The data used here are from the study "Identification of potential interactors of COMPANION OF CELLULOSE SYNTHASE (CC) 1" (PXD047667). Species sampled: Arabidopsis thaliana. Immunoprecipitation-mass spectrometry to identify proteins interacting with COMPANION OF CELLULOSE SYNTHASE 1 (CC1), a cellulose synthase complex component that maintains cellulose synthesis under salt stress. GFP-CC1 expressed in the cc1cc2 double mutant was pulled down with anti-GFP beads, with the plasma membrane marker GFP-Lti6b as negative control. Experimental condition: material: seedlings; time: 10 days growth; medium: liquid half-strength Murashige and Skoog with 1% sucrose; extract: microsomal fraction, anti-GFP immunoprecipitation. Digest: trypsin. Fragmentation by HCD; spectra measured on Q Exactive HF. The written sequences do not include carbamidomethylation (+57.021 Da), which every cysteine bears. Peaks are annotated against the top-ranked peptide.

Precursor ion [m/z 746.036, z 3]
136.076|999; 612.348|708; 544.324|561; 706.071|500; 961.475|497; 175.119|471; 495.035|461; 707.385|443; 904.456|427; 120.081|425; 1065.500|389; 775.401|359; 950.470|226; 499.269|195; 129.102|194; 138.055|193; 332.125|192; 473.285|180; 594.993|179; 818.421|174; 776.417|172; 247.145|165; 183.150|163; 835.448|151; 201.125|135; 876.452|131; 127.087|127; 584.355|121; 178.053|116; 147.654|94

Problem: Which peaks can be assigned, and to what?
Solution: 175.119 = y1 +R, 473.285 = y4 +NAI, 544.324 = y5 +A, 707.385 = y6 +Y, 835.448 = y7 +Q, 950.470 = y8 +D, 1065.500 = y9 +D, 499.269 = b4, 612.348 = b5 +L, 904.456 = b7 +YE, 961.475 = b8 +G, 818.421 = y7-NH3, 120.081 = b2-NH3++, 584.355 = a5, 136.076 = immonium Y

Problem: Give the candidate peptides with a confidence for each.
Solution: RVENLYEGPLDDQYANAIR (confidence 99%)

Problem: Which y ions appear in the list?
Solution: y1, y4, y5, y6, y7, y8 and y9.